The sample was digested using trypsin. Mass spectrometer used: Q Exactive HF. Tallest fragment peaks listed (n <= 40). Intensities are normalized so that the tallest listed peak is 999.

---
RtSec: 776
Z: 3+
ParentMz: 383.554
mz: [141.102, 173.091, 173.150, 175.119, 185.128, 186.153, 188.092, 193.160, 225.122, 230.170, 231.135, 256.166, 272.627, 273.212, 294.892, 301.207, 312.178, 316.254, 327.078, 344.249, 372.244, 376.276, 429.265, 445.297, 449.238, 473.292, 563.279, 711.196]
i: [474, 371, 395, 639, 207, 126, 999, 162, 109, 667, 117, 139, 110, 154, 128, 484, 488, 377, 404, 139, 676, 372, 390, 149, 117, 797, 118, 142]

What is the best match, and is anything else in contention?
{"[TMT6plex]-AATINHHR": "99%"}

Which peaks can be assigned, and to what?
173.091	internal AT
175.119	y1
225.122	y3++
230.170	tag ion
273.212	a1
301.207	b1
312.178	y2
344.249	a2
372.244	b2
445.297	a3
449.238	y3
473.292	b3
563.279	y4

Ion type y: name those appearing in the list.
y1, y2, y3 and y4.